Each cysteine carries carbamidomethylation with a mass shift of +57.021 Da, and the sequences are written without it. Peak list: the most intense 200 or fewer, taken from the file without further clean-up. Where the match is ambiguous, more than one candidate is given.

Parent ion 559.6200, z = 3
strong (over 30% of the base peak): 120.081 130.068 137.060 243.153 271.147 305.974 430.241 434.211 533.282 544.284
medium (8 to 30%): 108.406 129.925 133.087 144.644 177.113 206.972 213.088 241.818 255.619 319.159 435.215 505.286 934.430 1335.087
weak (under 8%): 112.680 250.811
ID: [Delta:H(2)C(2)]-MIYVIPDFQNPTGR
ID confidence: toss-up
Other contenders: none in contention
Neutral mass: 1675.838 Da
Annotated peaks: [(120.081, "Imm-F"), (130.068, "a_1"), (213.088, "internal PD"), (243.153, "a_2"), (271.147, "b_2"), (430.241, "y_4"), (434.211, "b_3"), (435.215, "b_3 iso1"), (505.286, "a_4"), (533.282, "b_4"), (544.284, "y_5"), (934.430, "y_8")]

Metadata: This sample is of Clostridioides difficile 630 origin. Recorded for this sample: strain: 630; material: spores; extract: total spore proteins, urea 8 M. The digesting enzyme was trypsin. Instrument used: Q Exactive HF. Fragmentation used: HCD.